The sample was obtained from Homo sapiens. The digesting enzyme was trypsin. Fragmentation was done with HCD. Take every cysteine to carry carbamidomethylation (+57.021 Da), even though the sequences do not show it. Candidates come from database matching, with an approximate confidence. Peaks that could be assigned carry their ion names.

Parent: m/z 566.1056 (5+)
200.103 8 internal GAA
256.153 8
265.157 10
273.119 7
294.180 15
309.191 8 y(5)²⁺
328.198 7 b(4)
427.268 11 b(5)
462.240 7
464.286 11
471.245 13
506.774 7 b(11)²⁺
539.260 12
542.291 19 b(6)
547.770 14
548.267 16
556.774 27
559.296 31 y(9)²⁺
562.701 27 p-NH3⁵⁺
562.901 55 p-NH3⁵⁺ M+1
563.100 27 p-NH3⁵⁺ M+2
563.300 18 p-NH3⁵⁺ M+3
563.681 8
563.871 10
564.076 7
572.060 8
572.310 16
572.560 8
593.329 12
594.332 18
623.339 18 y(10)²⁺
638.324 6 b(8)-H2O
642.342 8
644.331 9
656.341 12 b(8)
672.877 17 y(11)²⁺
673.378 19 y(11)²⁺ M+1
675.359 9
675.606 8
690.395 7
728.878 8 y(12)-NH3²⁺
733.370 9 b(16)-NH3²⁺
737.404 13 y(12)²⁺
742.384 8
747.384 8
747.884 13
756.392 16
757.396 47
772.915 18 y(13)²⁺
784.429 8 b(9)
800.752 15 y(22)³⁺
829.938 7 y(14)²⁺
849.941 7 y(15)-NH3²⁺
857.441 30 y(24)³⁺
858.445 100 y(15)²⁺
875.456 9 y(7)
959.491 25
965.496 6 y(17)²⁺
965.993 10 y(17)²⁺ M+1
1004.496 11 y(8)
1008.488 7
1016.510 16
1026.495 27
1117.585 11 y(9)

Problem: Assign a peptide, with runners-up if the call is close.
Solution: KGAAVDGGKLDVGNAEVKLEEENRSLK [very high]